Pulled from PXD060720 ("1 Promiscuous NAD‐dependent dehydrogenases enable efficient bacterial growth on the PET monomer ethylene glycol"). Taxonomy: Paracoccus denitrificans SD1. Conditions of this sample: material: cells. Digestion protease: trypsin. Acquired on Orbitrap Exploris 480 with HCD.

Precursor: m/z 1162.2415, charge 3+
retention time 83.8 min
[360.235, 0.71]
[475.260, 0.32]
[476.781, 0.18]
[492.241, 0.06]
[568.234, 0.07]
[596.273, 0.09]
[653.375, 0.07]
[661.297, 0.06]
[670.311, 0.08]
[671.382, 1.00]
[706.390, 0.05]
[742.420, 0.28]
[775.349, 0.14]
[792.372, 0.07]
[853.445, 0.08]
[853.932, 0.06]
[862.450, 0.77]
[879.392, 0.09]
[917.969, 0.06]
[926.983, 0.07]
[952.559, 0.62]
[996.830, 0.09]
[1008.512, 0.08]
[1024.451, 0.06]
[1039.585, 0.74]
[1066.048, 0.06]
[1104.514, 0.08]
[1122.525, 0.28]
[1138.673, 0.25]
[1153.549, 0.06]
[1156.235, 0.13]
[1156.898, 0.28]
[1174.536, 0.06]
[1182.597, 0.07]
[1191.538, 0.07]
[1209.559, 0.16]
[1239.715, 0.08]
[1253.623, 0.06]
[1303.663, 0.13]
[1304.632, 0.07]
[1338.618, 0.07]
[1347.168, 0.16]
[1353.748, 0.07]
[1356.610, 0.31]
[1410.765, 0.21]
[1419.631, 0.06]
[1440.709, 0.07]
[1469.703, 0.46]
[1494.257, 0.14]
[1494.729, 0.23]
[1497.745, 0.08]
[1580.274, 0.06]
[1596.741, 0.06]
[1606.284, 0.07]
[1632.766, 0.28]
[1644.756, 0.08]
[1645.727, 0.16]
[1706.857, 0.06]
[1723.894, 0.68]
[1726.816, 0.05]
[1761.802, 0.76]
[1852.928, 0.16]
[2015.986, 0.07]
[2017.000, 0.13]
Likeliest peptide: KFTDNWSGSVSFLYEPSEGNTVSPLAPVN(deam)GRK
Estimated probability: 99%
PTMs: deamidation on N29
Chemical formula: C156H234N40O51
Theoretical neutral mass: 3483.6947 Da
Share of listed intensity explained: 83%
Bond coverage: 19 of 31
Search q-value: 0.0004
From protein: Membrane protein involved in aromatic hydrocarbon degradation (Pden_0590, A1AZK8)
Residues: 295-326
Species: Paracoccus denitrificans
Measured neutral mass: 3483.703 Da
Peaks accounted for: y3 = 360.235, y4 = 475.260, y9++ = 476.781, b4 = 492.241, b11-H2O++ = 596.273, b12-NH3++ = 670.311, y6 = 671.382, y7 = 742.420, b6-NH3 = 775.349, b6 = 792.372, y17-H2O++ = 853.445, y17-NH3++ = 853.932, y17++ = 862.450, b7 = 879.392, y18-H2O++ = 917.969, y18++ = 926.983, y9 = 952.559, y19++ = 1008.512, y10 = 1039.585, b10-H2O = 1104.514, b10 = 1122.525, y11 = 1138.673, precursor-H2O+++ = 1156.235, b11-H2O = 1191.538, b11 = 1209.559, y12 = 1239.715, y25++ = 1303.663, b12-H2O = 1338.618, y26++ = 1347.168, y13 = 1353.748, b12 = 1356.610, y14 = 1410.765, b13 = 1469.703, y30-NH3++ = 1596.741, b14 = 1632.766, y17-NH3 = 1706.857, y17 = 1723.894, b15 = 1761.802, y18 = 1852.928, y19 = 2015.986, y19 isotope = 2017.000